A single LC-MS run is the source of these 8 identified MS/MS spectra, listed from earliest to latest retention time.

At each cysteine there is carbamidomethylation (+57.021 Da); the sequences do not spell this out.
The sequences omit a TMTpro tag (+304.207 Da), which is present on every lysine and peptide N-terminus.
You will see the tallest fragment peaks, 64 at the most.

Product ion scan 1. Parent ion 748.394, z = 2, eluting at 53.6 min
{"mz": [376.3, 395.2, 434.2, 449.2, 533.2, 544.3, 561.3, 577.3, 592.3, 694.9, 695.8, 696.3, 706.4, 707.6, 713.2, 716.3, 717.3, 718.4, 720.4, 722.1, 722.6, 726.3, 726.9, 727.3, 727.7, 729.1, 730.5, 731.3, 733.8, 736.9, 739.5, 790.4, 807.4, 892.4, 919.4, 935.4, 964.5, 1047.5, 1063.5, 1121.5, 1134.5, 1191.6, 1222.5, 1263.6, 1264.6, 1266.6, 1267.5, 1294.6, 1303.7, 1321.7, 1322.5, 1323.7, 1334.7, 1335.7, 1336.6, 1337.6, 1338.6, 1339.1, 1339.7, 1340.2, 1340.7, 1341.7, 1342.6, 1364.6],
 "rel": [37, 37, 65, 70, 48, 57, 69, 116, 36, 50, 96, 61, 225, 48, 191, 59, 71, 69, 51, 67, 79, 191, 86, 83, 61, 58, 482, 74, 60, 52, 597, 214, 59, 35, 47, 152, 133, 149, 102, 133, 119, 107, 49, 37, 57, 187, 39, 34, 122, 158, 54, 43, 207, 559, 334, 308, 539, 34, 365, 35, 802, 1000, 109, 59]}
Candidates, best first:
- GSGAETQWTVR (99%)
Chemical formula: C58[13C]7H103N17[15N]2O21
Monoisotopic mass: 1494.7751 Da
Protein: Beta-galactosidase (KY5_6360c, A0A291QIJ0)
Species: Streptomyces formicae
Interpreted peaks: [(561.3, "y4"), (790.4, "y6"), (919.4, "y7"), (1047.5, "y9"), (1134.5, "y10"), (449.2, "b2"), (577.3, "b4"), (706.4, "b5"), (807.4, "b6"), (935.4, "b7"), (1121.5, "b8"), (1222.5, "b9"), (1321.7, "b10"), (544.3, "y4-NH3"), (1303.7, "b10-H2O"), (739.5, "prec-H2O 2+"), (707.6, "b5 isotope")]

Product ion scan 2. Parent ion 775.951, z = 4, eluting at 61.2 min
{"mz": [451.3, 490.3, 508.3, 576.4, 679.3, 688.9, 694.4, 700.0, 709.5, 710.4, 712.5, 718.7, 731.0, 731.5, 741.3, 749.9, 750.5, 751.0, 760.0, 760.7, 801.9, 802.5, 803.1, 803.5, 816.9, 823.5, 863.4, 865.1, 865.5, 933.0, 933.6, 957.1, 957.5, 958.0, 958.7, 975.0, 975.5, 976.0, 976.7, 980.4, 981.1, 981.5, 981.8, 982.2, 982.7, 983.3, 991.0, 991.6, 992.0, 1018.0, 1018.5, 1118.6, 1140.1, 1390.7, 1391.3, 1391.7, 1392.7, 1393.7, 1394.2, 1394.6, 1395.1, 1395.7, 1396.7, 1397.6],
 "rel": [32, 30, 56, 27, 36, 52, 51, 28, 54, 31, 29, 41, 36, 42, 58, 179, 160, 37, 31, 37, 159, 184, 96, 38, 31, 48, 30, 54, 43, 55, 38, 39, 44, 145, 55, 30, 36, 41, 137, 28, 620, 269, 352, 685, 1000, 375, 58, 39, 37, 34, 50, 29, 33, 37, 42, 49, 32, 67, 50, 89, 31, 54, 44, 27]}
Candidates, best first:
- NAYGISGVKPESYKGEGK (90%)
Chemical formula: C115[13C]28H230N26[15N]8O40
Monoisotopic mass: 3099.7711 Da
Protein: UPF0182 protein KY5_5326 (KY5_5326, A0A291QFT9)
Species: Streptomyces formicae
Interpreted peaks: [(451.3, "y1"), (508.3, "y2"), (694.4, "y4"), (801.9, "y9 2+"), (823.5, "b5"), (749.9, "b9 2+")]

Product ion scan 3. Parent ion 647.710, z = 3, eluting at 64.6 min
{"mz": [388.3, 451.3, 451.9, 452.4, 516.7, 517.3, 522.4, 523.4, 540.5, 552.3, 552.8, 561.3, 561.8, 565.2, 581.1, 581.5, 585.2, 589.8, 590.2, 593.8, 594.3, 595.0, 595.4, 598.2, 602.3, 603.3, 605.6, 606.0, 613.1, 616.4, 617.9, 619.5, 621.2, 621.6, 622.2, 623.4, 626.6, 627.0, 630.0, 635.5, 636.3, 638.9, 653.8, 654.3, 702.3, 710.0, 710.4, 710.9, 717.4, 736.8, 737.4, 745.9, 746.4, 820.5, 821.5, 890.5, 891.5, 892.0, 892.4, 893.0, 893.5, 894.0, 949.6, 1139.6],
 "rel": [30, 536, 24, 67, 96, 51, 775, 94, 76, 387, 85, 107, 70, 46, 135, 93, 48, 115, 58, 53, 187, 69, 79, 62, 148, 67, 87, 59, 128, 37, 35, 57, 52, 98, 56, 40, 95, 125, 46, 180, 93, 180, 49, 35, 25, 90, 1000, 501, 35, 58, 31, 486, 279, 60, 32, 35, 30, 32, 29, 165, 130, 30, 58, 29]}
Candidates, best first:
- TITAEETAGQLAK (99%)
Chemical formula: C72[13C]14H147N17[15N]4O28
Monoisotopic mass: 1940.1076 Da
Protein: Putative M protein (KY5_5515c, A0A291QGF4)
Species: Streptomyces formicae
Interpreted peaks: [(451.3, "y1"), (522.4, "y2"), (635.5, "y3"), (949.6, "b6"), (589.8, "b9 2+"), (710.4, "b11 2+"), (745.9, "b12 2+"), (602.3, "b3-H2O"), (516.7, "b7-H2O 2+"), (581.1, "b9-H2O 2+"), (552.3, "b8-H2O 2+ or y8-H2O 2+"), (561.3, "y8 2+ or b8 2+"), (523.4, "y2 isotope"), (603.3, "b3-H2O isotope")]

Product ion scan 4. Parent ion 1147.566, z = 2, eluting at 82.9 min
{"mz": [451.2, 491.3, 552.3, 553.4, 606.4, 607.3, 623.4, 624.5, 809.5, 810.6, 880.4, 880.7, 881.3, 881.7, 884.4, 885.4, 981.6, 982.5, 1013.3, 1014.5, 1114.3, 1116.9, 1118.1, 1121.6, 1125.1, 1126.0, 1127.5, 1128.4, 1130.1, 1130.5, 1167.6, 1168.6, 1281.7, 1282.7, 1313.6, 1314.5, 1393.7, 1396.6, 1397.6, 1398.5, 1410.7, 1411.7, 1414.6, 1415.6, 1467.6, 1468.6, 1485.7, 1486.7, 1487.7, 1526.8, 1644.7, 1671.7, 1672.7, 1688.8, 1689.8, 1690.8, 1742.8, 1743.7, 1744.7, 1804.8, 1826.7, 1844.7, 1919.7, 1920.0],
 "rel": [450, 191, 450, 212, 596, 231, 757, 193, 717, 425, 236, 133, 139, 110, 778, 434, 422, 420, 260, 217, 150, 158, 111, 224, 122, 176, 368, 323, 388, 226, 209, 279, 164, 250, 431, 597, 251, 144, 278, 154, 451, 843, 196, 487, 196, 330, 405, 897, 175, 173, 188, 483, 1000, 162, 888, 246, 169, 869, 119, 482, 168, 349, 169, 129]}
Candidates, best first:
- ADDYDENWTAWATK (99%)
Chemical formula: C91[13C]14H150N20[15N]4O33
Monoisotopic mass: 2293.1148 Da
Protein: Secreted protein (KY5_2425, A0A291Q7H0)
Species: Streptomyces formicae
Interpreted peaks: [(451.2, "y1"), (552.3, "y2"), (623.4, "y3"), (809.5, "y4"), (880.7, "y5"), (981.6, "y6"), (1167.6, "y7"), (1281.7, "y8"), (1410.7, "y9"), (1688.8, "y11"), (491.3, "b2"), (606.4, "b3"), (884.4, "b5"), (1013.3, "b6"), (1127.5, "b7"), (1313.6, "b8"), (1414.6, "b9"), (1485.7, "b10"), (1671.7, "b11"), (1742.8, "b12"), (1393.7, "y9-NH3"), (1396.6, "b9-H2O"), (1397.6, "b9-NH3"), (1467.6, "b10-H2O"), (1468.6, "b10-NH3"), (1826.7, "b13-NH3"), (553.4, "y2 isotope"), (607.3, "b3 isotope"), (624.5, "y3 isotope"), (810.6, "y4 isotope"), (885.4, "b5 isotope"), (1128.4, "b7 isotope"), (1398.5, "b9-NH3 isotope")]

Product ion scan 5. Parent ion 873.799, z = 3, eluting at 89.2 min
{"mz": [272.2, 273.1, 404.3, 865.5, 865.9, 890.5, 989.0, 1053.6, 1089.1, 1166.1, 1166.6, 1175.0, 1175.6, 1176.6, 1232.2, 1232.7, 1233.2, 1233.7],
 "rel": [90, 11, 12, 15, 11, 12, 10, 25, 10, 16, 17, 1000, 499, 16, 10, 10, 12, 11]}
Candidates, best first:
- VVLLSSANSRPWDFVEAGDPR (90%)
Chemical formula: C111[13C]7H184N30[15N]2O35
Monoisotopic mass: 2618.3777 Da
Protein: glycerophosphodiester phosphodiesterase (KY5_1352c, A0A291Q3N0)
Species: Streptomyces formicae
Interpreted peaks: [(272.2, "y2"), (404.3, "b1"), (1175.6, "b9"), (1175.0, "b19 2+"), (1176.6, "b9 isotope")]

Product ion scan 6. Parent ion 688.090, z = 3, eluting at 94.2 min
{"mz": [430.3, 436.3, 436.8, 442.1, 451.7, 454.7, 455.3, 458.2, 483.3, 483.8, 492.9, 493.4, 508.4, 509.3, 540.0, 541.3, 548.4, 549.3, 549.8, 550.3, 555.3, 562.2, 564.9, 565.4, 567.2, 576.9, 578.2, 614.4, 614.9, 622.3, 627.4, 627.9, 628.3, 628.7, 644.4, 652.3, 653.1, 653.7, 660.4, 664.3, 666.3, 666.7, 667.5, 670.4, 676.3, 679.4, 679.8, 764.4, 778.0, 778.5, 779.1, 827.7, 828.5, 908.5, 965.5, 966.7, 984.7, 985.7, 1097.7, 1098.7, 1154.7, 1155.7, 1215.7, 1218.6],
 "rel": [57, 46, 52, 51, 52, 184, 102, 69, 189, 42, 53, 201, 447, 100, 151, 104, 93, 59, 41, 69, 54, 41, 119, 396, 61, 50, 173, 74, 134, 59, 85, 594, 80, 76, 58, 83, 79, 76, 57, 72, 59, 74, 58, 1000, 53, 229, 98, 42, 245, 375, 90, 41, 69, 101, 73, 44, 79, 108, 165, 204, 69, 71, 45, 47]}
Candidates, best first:
- SGPLIVLIGPM(ox)GVGK (90%)
Chemical formula: C82[13C]14H166N18[15N]4O24S
Monoisotopic mass: 2061.2517 Da
Protein: Shikimate kinase (aroK, A0A291Q472)
Species: Streptomyces formicae
Interpreted peaks: [(508.4, "y2"), (664.3, "y4"), (908.5, "y6"), (454.7, "y6 2+"), (965.5, "y7"), (483.3, "y7 2+"), (540.0, "y8 2+"), (984.7, "b7"), (492.9, "b7 2+"), (1097.7, "b8"), (1154.7, "b9"), (578.2, "b9 2+"), (778.0, "b13 2+"), (509.3, "y2 isotope")]

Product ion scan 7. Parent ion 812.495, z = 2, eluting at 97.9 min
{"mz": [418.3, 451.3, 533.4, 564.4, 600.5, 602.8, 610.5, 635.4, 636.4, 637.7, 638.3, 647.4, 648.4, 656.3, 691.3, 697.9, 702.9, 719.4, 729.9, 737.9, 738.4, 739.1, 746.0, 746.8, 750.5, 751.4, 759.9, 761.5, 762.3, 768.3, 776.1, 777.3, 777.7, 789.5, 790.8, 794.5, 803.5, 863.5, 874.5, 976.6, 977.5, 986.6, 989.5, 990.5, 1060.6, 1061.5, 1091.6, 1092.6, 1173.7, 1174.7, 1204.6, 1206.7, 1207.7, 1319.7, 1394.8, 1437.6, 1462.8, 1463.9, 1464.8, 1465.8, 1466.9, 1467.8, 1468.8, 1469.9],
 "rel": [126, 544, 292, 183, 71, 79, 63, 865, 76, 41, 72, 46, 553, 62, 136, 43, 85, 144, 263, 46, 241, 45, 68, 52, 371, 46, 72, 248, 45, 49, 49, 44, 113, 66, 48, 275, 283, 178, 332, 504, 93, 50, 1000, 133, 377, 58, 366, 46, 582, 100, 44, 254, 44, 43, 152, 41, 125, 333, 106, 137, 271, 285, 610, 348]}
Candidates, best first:
- LDDLIDAIK (99%)
Chemical formula: C61[13C]14H128N12[15N]4O22
Monoisotopic mass: 1622.9740 Da
Protein: ATP-dependent Clp protease ATP-binding subunit ClpA (KY5_6969c, A0A291QKD4)
Species: Streptomyces formicae
Interpreted peaks: [(451.3, "y1"), (564.4, "y2"), (635.4, "y3"), (750.5, "y4"), (863.5, "y5"), (976.6, "y6"), (1091.6, "y7"), (1206.7, "y8"), (418.3, "b1"), (533.4, "b2"), (648.4, "b3"), (761.5, "b4"), (874.5, "b5"), (989.5, "b6"), (1060.6, "b7"), (1173.7, "b8"), (803.5, "prec-H2O 2+"), (636.4, "y3 isotope"), (751.4, "y4 isotope"), (762.3, "b4 isotope"), (977.5, "y6 isotope"), (990.5, "b6 isotope"), (1061.5, "b7 isotope"), (1092.6, "y7 isotope"), (1174.7, "b8 isotope"), (1207.7, "y8 isotope")]

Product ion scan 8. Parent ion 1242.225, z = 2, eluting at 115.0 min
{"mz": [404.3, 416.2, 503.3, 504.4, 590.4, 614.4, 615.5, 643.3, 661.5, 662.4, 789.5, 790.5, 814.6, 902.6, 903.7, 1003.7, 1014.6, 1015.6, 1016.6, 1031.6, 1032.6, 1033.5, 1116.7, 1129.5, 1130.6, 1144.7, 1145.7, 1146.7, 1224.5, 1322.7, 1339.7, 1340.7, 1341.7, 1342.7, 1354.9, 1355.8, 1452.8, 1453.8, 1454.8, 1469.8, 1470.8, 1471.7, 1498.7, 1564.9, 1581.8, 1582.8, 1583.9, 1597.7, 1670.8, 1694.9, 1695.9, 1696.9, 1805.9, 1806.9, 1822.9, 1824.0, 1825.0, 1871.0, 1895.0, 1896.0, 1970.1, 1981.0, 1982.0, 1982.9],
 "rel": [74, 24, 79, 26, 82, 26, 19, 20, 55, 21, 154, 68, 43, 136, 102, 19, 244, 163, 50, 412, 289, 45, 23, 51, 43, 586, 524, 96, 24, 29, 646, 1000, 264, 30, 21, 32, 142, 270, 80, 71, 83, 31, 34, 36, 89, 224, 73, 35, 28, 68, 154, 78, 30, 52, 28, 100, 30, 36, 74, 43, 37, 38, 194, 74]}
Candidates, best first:
- VVSAQLEIPLDTVAEVVGALR (99%)
Chemical formula: C105[13C]7H192N26[15N]2O34
Monoisotopic mass: 2482.4331 Da
Protein: Ribokinase (rbsK, A0A291QIF6)
Species: Streptomyces formicae
Interpreted peaks: [(416.2, "y4"), (614.4, "y6"), (814.6, "y8"), (1129.5, "y11"), (1339.7, "y13"), (1452.8, "y14"), (1581.8, "y15"), (1694.9, "y16"), (1822.9, "y17"), (1981.0, "y19"), (404.3, "b1"), (503.3, "b2"), (590.4, "b3"), (661.5, "b4"), (789.5, "b5"), (902.6, "b6"), (1031.6, "b7"), (1144.7, "b8"), (1354.9, "b10"), (1469.8, "b11"), (1322.7, "y13-NH3"), (1564.9, "y15-NH3"), (1805.9, "y17-NH3"), (643.3, "b4-H2O"), (1003.7, "a7"), (1116.7, "a8"), (1014.6, "y10 or b7-NH3"), (504.4, "b2 isotope"), (662.4, "b4 isotope"), (790.5, "b5 isotope"), (1032.6, "b7 isotope"), (1130.6, "y11 isotope"), (1145.7, "b8 isotope")]

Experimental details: Source species: Streptomyces formicae. Experimental condition: material: whole-cell biomass; medium: SFM agar; time: 5 days growth. The digestion used trypsin. MS/MS on Orbitrap Eclipse, fragmentation by CID. Fragments were measured at unit resolution, so match them within 0.5 m/z.